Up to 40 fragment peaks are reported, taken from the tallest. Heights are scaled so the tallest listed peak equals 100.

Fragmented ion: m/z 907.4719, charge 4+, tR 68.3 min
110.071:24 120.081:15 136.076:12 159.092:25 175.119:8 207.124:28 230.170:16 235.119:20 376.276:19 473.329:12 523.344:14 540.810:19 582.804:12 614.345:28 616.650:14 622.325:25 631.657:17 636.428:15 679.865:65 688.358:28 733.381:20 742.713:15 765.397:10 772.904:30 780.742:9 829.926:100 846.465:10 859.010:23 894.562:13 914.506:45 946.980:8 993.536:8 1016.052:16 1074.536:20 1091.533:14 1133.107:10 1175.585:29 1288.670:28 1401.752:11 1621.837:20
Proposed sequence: [TMT6plex]-SK[TMT6plex]NYEFMWNPHLGYILTC[Carbamidomethyl]PSNLGTGLR - 0.99
Theoretical neutral mass: 3625.8580 Da
Matched intensity: 72%
Backbone bonds with an ion: 14 of 26
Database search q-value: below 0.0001
Protein: Creatine kinase B-type (Ckb, Q04447)
Protein positions: 266-292
Measured neutral mass: 3625.858 Da
Stretches of unproven order: S1-E5, P10-H11, P19-L26
Peak assignments:
175.119 → y_1
914.506 → y_9
1074.536 → y_10
1175.585 → y_11
1288.670 → y_12
1401.752 → y_13
1621.837 → y_15
540.810 → b_5^2+
614.345 → b_6^2+
679.865 → b_7^2+
772.904 → b_8^2+
829.926 → b_9^2+
946.980 → b_11^2+
631.657 → b_11^3+
688.358 → b_13^3+
742.713 → b_14^3+
207.124 → PH-CO internal
235.119 → PH internal
110.071 → Imm-H
120.081 → Imm-F
136.076 → Imm-Y
159.092 → Imm-W
230.170 → intact tag

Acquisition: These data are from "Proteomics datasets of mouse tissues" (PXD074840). Organism: Mus musculus. Recorded for this sample: strain: C57BL/6N; sex: male and female mixed in TMT set. Proteins were cut into peptides with trypsin. MS/MS on Orbitrap Exploris 240, fragmentation by HCD.